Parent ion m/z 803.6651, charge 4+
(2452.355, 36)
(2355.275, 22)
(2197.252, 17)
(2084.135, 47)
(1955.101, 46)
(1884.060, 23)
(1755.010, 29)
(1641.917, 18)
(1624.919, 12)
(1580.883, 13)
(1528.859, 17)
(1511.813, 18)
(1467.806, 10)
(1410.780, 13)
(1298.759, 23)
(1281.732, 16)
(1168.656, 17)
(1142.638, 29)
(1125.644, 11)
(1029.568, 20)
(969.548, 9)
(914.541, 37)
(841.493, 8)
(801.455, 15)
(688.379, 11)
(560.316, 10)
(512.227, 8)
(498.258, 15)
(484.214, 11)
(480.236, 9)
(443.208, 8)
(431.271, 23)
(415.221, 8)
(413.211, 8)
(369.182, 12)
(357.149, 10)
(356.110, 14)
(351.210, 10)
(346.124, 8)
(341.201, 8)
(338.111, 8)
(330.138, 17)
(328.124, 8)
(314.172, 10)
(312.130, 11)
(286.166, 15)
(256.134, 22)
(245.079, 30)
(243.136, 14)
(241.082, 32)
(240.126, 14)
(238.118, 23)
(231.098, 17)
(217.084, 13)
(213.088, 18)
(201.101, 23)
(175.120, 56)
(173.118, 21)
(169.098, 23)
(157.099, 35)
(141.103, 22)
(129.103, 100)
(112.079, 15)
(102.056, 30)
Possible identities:
  GVEEDETPASIEAELLTEIRDLLQEQKR (high)
Modified residues: none
Monoisotopic mass: 3210.6256 Da
Mass error: +1.8 ppm
Explained intensity: 72%
Bonds covered: 19 of 27
From protein: Large-conductance mechanosensitive channel (mscL, Q8NS07)
Location: 106-133
Species: Corynebacterium glutamicum
Measured neutral mass: 3210.631 Da
Order not shown by the fragments: G1-V2, E3-T7, T17-E18, I19-R20, Q26-K27
Explained peaks:
  175.120 y1
  431.271 y3
  560.316 y4
  688.379 y5
  801.455 y6
  914.541 y7
  1029.568 y8
  1298.759 y10
  1528.859 y12
  1641.917 y13
  1755.010 y14
  1884.060 y15
  1955.101 y16
  2084.135 y17
  2197.252 y18
  1142.638 y19^2+
  2355.275 y20
  2452.355 y21
  157.099 b2
  1168.656 y9-NH3
  1281.732 y10-NH3
  1410.780 y11-NH3
  1511.813 y12-NH3
  1624.919 y13-NH3
  969.548 y16-NH3^2+
  129.103 a2
  141.103 internal PA-CO
  169.098 internal PA
  213.088 internal ET-H2O
  217.084 internal ED-CO
  231.098 internal ET
  243.136 internal IE
  245.079 internal ED
  314.172 internal IEA
  346.124 internal DET
  498.258 internal PASIE
  102.056 imm(E)

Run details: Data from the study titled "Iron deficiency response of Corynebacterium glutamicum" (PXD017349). Taxonomy: Corynebacterium glutamicum ATCC 13032. The sample: strain: ATCC 13032; genotype: wild type; material: cells; medium: glucose minimal medium; time: late exponential phase; treatment: regular iron; dose: 36 µM iron. Enzymatic digestion was performed using trypsin. The instrument in this experiment was TripleTOF 6600.